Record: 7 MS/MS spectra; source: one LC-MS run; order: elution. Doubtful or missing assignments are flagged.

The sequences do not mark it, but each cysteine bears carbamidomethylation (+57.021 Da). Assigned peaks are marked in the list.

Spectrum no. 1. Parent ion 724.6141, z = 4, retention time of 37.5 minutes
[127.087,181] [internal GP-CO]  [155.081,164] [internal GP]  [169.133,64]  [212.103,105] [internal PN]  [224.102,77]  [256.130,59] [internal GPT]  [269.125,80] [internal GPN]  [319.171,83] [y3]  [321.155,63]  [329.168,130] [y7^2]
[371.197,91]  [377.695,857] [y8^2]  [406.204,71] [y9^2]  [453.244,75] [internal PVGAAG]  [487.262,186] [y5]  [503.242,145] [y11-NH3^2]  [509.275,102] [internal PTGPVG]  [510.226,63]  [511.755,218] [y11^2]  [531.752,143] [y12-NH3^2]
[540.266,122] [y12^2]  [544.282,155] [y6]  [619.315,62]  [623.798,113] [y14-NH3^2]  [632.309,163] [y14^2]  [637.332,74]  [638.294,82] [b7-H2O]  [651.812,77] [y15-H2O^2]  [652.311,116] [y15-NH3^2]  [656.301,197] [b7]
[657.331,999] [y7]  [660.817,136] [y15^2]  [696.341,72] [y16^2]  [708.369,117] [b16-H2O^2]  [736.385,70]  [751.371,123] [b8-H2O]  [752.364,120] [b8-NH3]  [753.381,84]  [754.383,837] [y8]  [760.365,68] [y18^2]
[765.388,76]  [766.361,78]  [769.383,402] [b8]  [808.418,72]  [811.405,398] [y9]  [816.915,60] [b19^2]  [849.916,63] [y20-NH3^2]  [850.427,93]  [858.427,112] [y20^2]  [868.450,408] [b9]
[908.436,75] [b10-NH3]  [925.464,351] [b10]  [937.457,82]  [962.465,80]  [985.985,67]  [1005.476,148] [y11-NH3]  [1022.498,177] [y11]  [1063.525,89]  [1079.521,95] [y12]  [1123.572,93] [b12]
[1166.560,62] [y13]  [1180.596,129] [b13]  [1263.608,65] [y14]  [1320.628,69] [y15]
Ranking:
1. GP(+15.99)KGENGIVGPTGPVGAAGPSGPNGPP(+15.99)GPAGSR (0.45)
Neutral mass: 2894.427 Da

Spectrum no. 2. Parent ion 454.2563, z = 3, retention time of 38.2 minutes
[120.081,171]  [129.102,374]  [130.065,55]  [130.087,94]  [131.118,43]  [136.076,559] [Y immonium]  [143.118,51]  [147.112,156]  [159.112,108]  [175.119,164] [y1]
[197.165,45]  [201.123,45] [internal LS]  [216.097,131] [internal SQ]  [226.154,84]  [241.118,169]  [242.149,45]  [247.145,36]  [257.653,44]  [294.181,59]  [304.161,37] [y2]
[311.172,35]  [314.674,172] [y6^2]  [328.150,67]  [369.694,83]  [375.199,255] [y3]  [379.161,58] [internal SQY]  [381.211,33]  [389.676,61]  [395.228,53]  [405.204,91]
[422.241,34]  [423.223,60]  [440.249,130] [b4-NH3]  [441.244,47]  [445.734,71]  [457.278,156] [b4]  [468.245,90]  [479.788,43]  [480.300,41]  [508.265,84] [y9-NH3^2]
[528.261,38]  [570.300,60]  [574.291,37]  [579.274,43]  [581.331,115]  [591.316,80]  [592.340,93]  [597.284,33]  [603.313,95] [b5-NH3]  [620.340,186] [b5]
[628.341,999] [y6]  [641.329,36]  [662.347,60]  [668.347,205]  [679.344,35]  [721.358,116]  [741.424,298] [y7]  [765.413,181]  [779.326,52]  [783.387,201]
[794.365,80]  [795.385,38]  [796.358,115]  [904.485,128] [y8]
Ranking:
1. KLSQYLGT(-18.01)IAER (0.85)
Neutral mass: 1359.747 Da | Stretches of unproven order: K1-Q4, G7-I9

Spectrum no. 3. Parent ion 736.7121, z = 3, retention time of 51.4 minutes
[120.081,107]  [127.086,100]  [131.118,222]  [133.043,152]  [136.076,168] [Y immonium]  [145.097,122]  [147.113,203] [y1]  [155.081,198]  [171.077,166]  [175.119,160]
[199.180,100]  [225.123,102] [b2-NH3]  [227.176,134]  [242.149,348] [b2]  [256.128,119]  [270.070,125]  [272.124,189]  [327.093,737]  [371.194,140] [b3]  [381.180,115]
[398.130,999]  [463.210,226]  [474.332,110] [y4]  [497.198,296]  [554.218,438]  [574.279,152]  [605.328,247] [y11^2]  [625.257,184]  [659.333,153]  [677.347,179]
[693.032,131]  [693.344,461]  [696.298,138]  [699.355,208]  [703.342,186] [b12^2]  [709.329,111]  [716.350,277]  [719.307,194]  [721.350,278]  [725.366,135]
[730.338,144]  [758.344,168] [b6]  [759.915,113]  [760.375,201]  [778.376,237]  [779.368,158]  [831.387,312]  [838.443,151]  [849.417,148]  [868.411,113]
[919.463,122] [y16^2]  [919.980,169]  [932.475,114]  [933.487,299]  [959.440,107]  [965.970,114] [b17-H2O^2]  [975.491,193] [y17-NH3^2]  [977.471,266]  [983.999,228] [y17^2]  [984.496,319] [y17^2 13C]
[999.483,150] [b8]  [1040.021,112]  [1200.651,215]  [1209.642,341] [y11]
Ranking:
1. IQEYSHLQPGDHLTDITLK (0.80)
Neutral mass: 2207.114 Da

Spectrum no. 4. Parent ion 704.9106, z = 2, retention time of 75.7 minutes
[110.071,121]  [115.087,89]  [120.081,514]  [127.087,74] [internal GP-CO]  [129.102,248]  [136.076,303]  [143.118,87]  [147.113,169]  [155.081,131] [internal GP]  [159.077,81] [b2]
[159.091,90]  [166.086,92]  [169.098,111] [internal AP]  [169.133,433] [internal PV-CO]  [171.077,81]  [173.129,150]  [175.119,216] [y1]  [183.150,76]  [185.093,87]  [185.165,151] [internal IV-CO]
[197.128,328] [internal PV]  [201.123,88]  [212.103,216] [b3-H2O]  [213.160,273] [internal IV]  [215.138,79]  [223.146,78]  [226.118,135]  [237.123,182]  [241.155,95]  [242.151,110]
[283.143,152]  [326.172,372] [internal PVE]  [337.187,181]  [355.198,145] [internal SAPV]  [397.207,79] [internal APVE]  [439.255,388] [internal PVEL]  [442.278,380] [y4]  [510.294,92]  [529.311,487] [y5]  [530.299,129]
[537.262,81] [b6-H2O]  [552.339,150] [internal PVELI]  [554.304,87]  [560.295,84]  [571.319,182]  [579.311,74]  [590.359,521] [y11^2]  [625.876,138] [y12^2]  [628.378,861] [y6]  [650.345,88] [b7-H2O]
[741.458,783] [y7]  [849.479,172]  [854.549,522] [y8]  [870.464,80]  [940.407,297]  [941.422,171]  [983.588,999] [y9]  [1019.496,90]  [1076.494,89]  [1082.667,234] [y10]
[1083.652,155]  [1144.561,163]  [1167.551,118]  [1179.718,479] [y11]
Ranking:
1. ASAPVELIVSGPIR (0.99)
Neutral mass: 1407.807 Da | Stretches of unproven order: A1-S2, G11-I13

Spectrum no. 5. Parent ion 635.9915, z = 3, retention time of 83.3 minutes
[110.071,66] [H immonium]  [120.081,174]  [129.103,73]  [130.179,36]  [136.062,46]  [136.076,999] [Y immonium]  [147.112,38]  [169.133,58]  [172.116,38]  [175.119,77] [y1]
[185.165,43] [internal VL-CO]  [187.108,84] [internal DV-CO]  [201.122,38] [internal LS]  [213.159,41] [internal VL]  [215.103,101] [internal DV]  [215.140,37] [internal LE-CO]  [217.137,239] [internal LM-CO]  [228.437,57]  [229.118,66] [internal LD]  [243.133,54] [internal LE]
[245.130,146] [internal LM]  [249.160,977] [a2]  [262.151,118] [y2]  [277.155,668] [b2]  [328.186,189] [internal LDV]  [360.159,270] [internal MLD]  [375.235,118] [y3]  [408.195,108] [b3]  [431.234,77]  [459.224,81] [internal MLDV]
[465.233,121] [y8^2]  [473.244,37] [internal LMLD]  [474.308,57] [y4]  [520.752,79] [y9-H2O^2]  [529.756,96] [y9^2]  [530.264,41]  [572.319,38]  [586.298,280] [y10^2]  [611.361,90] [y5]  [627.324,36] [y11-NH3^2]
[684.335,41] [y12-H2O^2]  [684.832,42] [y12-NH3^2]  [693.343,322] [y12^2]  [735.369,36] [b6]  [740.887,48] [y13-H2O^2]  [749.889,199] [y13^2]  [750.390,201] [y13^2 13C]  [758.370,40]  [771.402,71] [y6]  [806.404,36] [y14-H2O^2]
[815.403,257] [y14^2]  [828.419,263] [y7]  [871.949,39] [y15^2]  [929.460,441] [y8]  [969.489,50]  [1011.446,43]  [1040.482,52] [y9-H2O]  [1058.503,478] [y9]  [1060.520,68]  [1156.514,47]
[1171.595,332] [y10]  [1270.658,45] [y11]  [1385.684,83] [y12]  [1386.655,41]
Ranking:
1. YLMLDVLETGCHVLSR (0.99)
Neutral mass: 1904.953 Da | Stretches of unproven order: none

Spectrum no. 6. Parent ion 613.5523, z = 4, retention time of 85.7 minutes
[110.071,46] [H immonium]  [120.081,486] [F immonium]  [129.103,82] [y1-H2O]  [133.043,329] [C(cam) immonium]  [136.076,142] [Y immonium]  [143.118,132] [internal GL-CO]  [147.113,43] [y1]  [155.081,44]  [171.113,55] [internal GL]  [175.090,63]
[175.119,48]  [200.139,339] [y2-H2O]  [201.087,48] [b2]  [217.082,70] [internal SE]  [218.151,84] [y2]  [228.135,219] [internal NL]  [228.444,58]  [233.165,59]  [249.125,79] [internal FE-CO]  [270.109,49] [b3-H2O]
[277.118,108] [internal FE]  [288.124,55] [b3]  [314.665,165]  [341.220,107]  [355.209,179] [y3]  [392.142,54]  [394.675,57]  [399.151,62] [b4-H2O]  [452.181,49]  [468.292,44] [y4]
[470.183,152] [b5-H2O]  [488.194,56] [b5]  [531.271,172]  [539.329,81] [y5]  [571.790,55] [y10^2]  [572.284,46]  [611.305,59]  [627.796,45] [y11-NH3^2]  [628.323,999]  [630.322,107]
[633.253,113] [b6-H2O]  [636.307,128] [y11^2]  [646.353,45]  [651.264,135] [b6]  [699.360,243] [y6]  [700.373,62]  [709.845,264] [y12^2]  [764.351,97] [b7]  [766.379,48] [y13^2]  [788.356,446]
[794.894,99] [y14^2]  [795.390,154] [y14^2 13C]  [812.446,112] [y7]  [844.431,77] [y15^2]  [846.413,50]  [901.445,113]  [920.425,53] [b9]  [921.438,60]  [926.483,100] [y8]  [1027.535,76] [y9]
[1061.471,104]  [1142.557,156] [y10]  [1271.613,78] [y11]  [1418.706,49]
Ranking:
1. EASEAYLVGLFEDTNLCAIHAK (0.99)
Neutral mass: 2450.180 Da | Stretches of unproven order: E1-A2, E4-A5

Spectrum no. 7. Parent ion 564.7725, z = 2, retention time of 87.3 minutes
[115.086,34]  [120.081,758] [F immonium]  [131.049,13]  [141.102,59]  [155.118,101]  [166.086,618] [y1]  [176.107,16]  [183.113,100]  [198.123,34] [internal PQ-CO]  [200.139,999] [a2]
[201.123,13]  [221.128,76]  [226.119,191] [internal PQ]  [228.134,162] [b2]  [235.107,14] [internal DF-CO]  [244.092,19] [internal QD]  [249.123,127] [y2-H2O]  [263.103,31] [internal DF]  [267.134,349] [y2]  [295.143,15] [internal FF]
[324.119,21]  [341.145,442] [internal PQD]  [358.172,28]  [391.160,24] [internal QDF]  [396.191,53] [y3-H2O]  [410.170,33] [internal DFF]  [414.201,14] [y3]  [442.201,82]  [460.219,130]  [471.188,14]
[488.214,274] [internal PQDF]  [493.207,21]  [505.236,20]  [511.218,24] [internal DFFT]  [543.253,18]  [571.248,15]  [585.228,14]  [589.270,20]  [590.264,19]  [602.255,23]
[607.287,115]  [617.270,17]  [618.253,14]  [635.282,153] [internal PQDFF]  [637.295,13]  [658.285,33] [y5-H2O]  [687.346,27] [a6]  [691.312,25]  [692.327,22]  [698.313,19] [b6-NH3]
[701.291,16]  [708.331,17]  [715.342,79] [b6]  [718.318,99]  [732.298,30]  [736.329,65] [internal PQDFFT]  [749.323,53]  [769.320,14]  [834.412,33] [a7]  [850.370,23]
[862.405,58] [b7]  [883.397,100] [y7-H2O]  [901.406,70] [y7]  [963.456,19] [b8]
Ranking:
1. NIPQDFFTF (0.95)
Neutral mass: 1127.530 Da | Stretches of unproven order: N1-I2, P3-F6

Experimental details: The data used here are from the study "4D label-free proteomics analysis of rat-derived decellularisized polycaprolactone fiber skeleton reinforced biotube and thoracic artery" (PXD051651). This sample is of Rattus norvegicus origin. The study profiles the proteins in two decellularized rat-derived scaffolds to judge their capacity to induce vascular regeneration as vascular grafts. It compares a decellularized polycaprolactone fiber skeleton reinforced biotube with decellularized thoracic artery using label-free proteomics. Sample details: material: decellularized polycaprolactone fiber reinforced biotube. enzyme=trypsin. Precursors were fragmented using HCD; instrument: Orbitrap Fusion.